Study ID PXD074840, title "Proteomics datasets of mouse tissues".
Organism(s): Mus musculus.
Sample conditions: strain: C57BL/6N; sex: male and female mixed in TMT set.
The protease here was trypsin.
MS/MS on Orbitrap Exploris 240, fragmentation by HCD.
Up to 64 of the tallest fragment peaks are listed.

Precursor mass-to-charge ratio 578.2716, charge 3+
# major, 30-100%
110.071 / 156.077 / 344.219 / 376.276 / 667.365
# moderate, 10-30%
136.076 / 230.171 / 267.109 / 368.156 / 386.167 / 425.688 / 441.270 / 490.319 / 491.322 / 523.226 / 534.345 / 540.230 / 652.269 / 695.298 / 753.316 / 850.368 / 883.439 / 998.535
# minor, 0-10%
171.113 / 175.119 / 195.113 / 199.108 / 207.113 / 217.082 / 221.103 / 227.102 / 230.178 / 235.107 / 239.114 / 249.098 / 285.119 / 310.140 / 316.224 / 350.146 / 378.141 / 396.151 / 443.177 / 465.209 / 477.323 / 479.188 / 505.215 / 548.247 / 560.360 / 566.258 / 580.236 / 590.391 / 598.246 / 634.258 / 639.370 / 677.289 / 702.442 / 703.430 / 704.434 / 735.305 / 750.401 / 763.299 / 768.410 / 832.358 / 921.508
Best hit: [TMT6plex]-NPPETDPTEHTEH
Confidence: near certain
Other contenders: n/a
Modifications: a TMT 6/10/11-plex tag on the N-terminus; Molecular formula: C70[13C]4H110N19[15N]O28; Error: +1.5 ppm; Share of listed intensity explained: 57%; Cleavages seen: 12 of 12; Source protein: Carboxylesterase 1C (Ces1c, P23953); Location: 541-553; Taxon: Mus musculus; Neutral mass: 1731.793 Da
Fragment assignments: imm. H = 110.07; y1 = 156.08; int(PT-CO) = 171.11; int(PP) = 195.11; int(PT) = 199.11; int(TD) = 217.08; int(HT-H2O) = 221.10; int(PE) = 227.10; cleaved tag = 230.17; int(HT) = 239.11; y2-H2O = 267.11; y2 = 285.12; y3-H2O = 368.16; y3 = 386.17; y7++ = 425.69; b2 = 441.27; int(PETD) = 443.18; int(PTEH) = 465.21; y4-H2O = 505.22; y4 = 523.23; int(PPETD) = 540.23; int(PTEHT) = 566.26; y10++ = 598.25; y5-H2O = 634.26; a4 = 639.37; y5 = 652.27; b4 = 667.37; y12++ = 695.30; y6-H2O = 735.31; b5-H2O = 750.40; y6 = 753.32; b5 = 768.41; y7-H2O = 832.36; y7 = 850.37; b6 = 883.44